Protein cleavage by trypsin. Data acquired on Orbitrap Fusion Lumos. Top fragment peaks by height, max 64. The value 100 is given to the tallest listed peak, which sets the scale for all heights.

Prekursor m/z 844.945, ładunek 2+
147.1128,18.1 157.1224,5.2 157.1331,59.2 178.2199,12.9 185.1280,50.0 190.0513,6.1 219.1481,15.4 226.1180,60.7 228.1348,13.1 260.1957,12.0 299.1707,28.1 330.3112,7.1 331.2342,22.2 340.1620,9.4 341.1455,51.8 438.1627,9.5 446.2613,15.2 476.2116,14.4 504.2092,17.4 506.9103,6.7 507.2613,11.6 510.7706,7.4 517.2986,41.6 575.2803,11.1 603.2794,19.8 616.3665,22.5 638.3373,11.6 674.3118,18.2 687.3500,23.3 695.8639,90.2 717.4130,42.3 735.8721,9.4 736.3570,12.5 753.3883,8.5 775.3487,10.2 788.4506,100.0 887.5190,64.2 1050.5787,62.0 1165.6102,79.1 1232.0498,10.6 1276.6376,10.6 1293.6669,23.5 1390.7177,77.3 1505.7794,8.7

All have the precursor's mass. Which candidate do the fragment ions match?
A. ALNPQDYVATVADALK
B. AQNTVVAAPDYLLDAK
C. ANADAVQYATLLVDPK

The answer is A, ALNPQDYVATVADALK.

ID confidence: 99%
Peaks accounted for: 147.1128 y1 | 157.1331 a2 | 185.1280 b2 | 226.1180 int(PQ) | 228.1348 int(LN) | 260.1957 y2 | 299.1707 b3 | 331.2342 y3 | 340.1620 int(NPQ) | 341.1455 int(PQD) | 446.2613 y4 | 504.2092 int(PQDY) | 507.2613 b5-NH3 | 517.2986 y5 | 603.2794 int(PQDYV) | 616.3665 y6 | 638.3373 y12-H2O++ | 674.3118 int(PQDYVA) | 687.3500 y13-NH3++ | 695.8639 y13++ | 717.4130 y7 | 788.4506 y8 | 887.5190 y9 | 1050.5787 y10 | 1165.6102 y11 | 1276.6376 y12-NH3 | 1293.6669 y12 | 1390.7177 y13